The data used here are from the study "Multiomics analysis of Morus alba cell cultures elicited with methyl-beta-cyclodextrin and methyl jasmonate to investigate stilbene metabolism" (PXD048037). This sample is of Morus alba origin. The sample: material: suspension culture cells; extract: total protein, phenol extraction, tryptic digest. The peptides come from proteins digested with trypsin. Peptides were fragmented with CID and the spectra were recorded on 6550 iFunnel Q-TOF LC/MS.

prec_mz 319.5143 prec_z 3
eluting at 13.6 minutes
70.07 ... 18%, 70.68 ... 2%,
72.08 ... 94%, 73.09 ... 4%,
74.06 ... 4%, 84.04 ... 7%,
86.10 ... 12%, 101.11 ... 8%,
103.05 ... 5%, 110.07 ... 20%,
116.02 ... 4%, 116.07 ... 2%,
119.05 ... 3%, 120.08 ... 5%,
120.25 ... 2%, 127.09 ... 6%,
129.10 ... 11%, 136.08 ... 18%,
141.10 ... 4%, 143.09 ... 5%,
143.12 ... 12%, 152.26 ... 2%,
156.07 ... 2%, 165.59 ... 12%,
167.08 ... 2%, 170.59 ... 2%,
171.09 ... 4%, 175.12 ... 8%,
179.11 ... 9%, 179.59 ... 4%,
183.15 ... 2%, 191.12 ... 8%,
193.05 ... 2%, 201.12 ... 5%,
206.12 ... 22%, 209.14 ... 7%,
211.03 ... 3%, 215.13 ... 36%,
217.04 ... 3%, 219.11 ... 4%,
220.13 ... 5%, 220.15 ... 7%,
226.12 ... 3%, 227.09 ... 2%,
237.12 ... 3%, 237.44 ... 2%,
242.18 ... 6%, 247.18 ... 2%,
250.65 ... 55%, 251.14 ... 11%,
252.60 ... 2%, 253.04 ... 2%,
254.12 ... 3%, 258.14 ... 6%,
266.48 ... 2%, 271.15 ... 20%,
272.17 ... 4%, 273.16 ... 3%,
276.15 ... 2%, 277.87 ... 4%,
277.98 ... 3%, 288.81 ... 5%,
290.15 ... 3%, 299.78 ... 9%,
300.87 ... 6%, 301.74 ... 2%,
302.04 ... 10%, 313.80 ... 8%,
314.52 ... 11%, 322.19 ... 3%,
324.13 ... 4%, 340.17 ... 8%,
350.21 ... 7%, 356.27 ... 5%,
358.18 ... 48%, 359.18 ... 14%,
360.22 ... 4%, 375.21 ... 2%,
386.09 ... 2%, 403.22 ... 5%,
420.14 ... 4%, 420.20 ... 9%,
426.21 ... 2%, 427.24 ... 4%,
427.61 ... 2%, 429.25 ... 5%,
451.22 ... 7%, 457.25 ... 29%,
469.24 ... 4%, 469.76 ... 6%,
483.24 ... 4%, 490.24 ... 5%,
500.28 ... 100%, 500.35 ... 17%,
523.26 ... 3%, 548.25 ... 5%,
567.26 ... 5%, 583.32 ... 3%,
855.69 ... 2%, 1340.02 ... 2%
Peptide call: RNSVPLDR
Confidence: confident
Also possible: none close
PTMs: none
Precursor mass error: +1.2 ppm
Bonds covered: 6 of 7
Protein: Annexin (L484_022108, W9QYY2)
Location: 286-293
Order not shown by the fragments: R1-N2
Peak annotations: imm. P 70.07; imm. V 72.08; imm. L/I 86.10; b2++ 136.08; b3-H2O++ 170.59; y1+ 175.12; b3++ 179.59; b4-H2O++ 220.13; y4++ 250.65; b2+ 271.15; y2+ 290.15; b3-H2O+ 340.17; b3+ 358.18; y3+ 403.22; b4+ 457.25; y4+ 500.28